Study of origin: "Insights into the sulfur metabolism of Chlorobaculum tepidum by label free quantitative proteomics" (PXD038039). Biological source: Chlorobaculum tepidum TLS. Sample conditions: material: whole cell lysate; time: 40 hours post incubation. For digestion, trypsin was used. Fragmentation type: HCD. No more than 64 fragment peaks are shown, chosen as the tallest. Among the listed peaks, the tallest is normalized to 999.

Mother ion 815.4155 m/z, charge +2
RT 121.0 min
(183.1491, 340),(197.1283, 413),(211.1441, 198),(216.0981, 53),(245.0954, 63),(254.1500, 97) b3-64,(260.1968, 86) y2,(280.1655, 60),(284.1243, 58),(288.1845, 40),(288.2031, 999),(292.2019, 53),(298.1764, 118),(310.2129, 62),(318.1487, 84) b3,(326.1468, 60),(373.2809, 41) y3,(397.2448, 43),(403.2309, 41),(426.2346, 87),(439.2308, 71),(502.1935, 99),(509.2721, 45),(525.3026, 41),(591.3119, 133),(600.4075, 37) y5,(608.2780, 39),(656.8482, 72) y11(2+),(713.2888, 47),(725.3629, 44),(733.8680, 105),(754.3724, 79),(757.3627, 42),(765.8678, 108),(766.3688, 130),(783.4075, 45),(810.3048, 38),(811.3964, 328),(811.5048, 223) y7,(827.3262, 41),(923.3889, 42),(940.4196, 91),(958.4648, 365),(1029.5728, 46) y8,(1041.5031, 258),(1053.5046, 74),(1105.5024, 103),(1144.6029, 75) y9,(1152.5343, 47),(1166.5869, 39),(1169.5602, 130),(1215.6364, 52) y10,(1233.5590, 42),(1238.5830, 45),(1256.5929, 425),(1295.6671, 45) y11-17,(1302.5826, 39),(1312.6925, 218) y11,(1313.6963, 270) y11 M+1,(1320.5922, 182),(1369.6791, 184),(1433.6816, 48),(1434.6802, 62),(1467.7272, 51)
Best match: VAM(ox)PADW(diox)PNNLLIK - about even
Measured neutral mass: 1628.816 Da